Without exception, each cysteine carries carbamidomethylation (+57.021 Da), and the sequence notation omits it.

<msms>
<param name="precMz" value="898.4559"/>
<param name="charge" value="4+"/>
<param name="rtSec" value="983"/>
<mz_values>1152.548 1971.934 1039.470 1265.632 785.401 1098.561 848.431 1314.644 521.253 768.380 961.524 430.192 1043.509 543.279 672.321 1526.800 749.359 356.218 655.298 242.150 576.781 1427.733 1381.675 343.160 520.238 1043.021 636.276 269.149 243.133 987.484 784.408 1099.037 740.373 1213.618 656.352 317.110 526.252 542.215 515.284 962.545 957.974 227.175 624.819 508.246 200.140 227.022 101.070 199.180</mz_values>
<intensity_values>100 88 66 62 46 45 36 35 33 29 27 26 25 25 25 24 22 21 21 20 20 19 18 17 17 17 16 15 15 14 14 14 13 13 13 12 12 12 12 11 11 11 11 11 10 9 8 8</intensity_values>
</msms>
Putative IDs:
1. LSQLHEESDLLLQIGDASDVLTDHIVLDSVCR [0.99]
Modifications: only the fixed ones
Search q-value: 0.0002
Order not fixed by the main ion series: L1-D9, L12-Q13, D16-D19, S29-R32
Fragment matches:
101.070	Imm-Q
199.180	int. LL-CO
227.175	int. LL
242.150	int. QL
520.238	b9(2+)
521.253	y4
576.781	b10(2+)
624.819	b11-NH3(2+)
636.276	y5
749.359	y6
848.431	y7
957.974	y17(2+)
961.524	y8
1039.470	b9
1043.021	y19(2+)
1098.561	y9
1152.548	b10
1213.618	y10
1265.632	b11
1314.644	y11
1427.733	y12
1526.800	y13
1971.934	y18

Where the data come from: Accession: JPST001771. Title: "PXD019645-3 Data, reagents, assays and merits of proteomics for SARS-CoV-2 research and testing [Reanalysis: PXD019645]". Proteins were digested with trypsin. Tandem mass spectra were obtained on Orbitrap Fusion Lumos.